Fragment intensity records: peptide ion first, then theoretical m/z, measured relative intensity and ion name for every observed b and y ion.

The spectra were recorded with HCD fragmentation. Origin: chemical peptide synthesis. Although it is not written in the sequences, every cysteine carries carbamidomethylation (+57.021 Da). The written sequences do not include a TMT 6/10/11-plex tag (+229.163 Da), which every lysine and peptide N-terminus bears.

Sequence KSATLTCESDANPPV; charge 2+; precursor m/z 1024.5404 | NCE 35
1736.889 (10) "b12"
1622.846 (2) "b11"
1551.809 (8) "b10"
1436.782 (1) "b9"
1349.750 (3) "b8"
1220.707 (2) "b7"
1060.677 (5) "b6"
959.629 (8) "b5"
917.474 (1) "b13^2+"
868.948 (24) "b12^2+"
811.927 (20) "b11^2+"
776.408 (57) "b10^2+"
745.497 (4) "b3"
718.895 (6) "b9^2+"
675.379 (13) "b8^2+"
674.460 (2) "b2"
610.857 (6) "b7^2+"
587.428 (8) "b1"
426.235 (2) "y4"
312.192 (100) "y3"
215.139 (54) "y2"

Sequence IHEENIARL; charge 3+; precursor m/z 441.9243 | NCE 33
852.441 (4) "b5"
844.452 (14) "y7"
738.398 (4) "b4"
715.410 (36) "y6"
609.356 (13) "b3"
586.367 (60) "y5"
518.785 (1) "b7^2+"
491.259 (6) "y8^2+"
480.313 (100) "b2"
472.324 (30) "y4"
426.724 (38) "b5^2+"
369.703 (48) "b4^2+"
359.240 (62) "y3"
343.254 (73) "b1"
305.182 (62) "b3^2+"
288.203 (9) "y2"
240.660 (72) "b2^2+"
236.666 (1) "y4^2+"
132.102 (2) "y1"

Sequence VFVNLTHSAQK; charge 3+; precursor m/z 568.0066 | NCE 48
903.550 (5) "b6"
900.510 (2) "y6"
802.502 (13) "b5"
799.462 (4) "y5"
689.418 (76) "b4"
662.403 (33) "y4"
575.375 (78) "b3"
504.334 (19) "y2"
476.307 (100) "b2"
400.235 (2) "y5^2+"
376.276 (40) "y1"
329.239 (83) "b1"

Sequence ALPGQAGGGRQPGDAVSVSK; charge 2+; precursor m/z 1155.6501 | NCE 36
1897.009 (18) "y18"
1614.876 (6) "y15"
1491.786 (81) "b14"
1222.685 (10) "b11"
1216.673 (6) "y10"
1094.627 (13) "b10"
1088.615 (27) "y9"
1005.550 (24) "y19^2+"
949.008 (51) "y18^2+"
924.500 (7) "b18^2+"
874.966 (10) "b17^2+"
819.514 (96) "y6"
781.915 (7) "b15^2+"
767.461 (9) "b6"
746.397 (53) "b14^2+"
696.424 (9) "b5"
649.408 (29) "y4"
562.376 (10) "y3"
463.308 (45) "y2"
414.291 (94) "b2"
376.276 (38) "y1"
301.207 (100) "b1"

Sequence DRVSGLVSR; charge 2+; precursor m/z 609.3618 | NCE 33
1043.605 (16) "b8"
956.573 (4) "b7"
873.526 (7) "y8"
857.504 (3) "b6"
717.425 (16) "y7"
618.357 (7) "y6"
522.306 (12) "b8^2+"
501.298 (10) "b2"
478.790 (10) "b7^2+"
437.267 (100) "y8^2+"
429.256 (8) "b6^2+"
345.197 (26) "b1"
344.203 (2) "b4^2+"
262.151 (5) "y2"
175.119 (55) "y1"

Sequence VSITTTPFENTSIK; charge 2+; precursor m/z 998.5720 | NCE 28
1667.905 (4) "y13"
1620.868 (3) "b13"
1580.873 (2) "y12"
1507.784 (2) "b12"
1467.789 (14) "y11"
1420.752 (2) "b11"
1366.742 (11) "y10"
1319.704 (3) "b10"
1265.694 (15) "y9"
1205.661 (8) "b9"
1164.646 (76) "y8"
1076.619 (5) "b8"
1067.593 (3) "y7"
920.525 (11) "y6"
834.456 (1) "y13^2+"
832.498 (91) "b6"
791.482 (20) "y5"
731.450 (35) "b5"
677.440 (15) "y4"
633.351 (3) "y9^2+"
630.402 (49) "b4"
582.827 (7) "y8^2+"
576.392 (26) "y3"
529.355 (71) "b3"
489.360 (23) "y2"
416.271 (46) "b2"
376.276 (100) "y1"
329.239 (91) "b1"

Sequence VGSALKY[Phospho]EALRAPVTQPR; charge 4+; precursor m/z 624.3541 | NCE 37
785.936 (23) "b10^2+"
774.099 (45) "b17^3+"
768.436 (69) "y7"
741.748 (37) "b16^3+"
729.394 (58) "b9^2+"
722.726 (34) "y17^3+"
699.062 (13) "b15^3+"
697.399 (100) "y6"
693.875 (40) "b8^2+"
665.380 (17) "b14^3+"
657.413 (12) "b5"
651.029 (12) "y14^3+"
629.354 (13) "b7^2+"
613.334 (33) "y13^3+"
600.346 (86) "y5"
600.006 (24) "b12^3+"
576.327 (76) "b11^3+"
554.833 (52) "y10^2+"
544.329 (26) "b4"
519.314 (30) "y9^2+"
507.839 (29) "b6^2+"
501.278 (24) "y4"
462.772 (23) "y8^2+"
400.230 (8) "y3"
349.203 (19) "y6^2+"
329.239 (18) "b1"
272.172 (19) "y2"
175.119 (22) "y1"

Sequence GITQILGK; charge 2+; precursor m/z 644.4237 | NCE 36
1001.656 (9) "y7"
912.572 (15) "b7"
888.572 (53) "y6"
855.550 (46) "b6"
787.524 (25) "y5"
742.466 (77) "b5"
659.465 (44) "y4"
629.382 (100) "b4"
546.381 (89) "y3"
501.323 (40) "b3"
433.297 (88) "y2"
400.276 (57) "b2"
376.276 (32) "y1"
287.192 (49) "b1"

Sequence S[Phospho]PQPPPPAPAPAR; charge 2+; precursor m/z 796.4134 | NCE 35
1195.658 (70) "y12"
1098.605 (4) "y11"
970.547 (100) "y10"
873.494 (26) "y9"
776.441 (17) "y8"
719.333 (3) "b4"
679.389 (7) "y7"
622.280 (38) "b3"
598.333 (2) "y12^2+"
582.336 (2) "y6"
485.777 (33) "y10^2+"
437.251 (9) "y9^2+"
397.169 (71) "b1"
388.724 (11) "y8^2+"
343.209 (7) "y3"
175.119 (15) "y1"